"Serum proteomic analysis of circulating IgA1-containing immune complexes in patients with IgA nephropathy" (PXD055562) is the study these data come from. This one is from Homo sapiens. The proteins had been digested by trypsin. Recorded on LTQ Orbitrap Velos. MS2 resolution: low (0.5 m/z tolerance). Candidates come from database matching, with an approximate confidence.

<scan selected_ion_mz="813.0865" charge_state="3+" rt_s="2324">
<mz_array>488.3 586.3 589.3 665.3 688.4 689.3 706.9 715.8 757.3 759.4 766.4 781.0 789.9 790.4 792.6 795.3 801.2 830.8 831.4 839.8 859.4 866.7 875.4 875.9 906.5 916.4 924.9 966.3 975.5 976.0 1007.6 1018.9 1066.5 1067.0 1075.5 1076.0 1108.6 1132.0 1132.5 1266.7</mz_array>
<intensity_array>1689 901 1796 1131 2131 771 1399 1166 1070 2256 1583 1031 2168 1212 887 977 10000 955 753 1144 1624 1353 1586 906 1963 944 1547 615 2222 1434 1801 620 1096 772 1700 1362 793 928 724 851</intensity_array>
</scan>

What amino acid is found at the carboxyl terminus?
R, arginine.

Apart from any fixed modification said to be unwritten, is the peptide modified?
No, there is none to report.

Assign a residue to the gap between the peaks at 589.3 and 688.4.
With a residue mass of 99.1, valine (V) matches the gap of 99.1.

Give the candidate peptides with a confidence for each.
TWASRQEPSQGTTTFAVTSILR
Estimated probability: 99%

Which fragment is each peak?
y4 at 488.3, b10++ at 586.3, y5 at 589.3, b12++ at 665.3, y6 at 688.4, y6 M+1 at 689.3, b13-H2O++ at 706.9, b13++ at 715.8, b14-H2O++ at 757.3, y7 at 759.4, b14++ at 766.4, y15-H2O++ at 781.0, y15++ at 789.9, b15++ at 839.8, b7 at 859.4, b16++ at 875.4, y8 at 906.5, b17-NH3++ or b17-H2O++ at 916.4, b17++ at 924.9, b18-H2O++ at 966.3, b18++ at 975.5, y9 at 1007.6, b19++ at 1018.9, b20-H2O++ or y20-H2O++ at 1066.5, y20++ or b20++ at 1075.5, y10 at 1108.6, b21++ at 1132.0, y12 at 1266.7

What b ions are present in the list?
b7, b10, b12, b13, b14, b15, b16, b17, b18, b19 and b21.

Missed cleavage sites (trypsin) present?
Yes, 1: after R5.

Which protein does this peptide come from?
Immunoglobulin heavy constant alpha 1 (IGHA1, P01876), residues 278 to 299.

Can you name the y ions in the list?
y4, y5, y6, y7, y8, y9, y10, y12 and y15.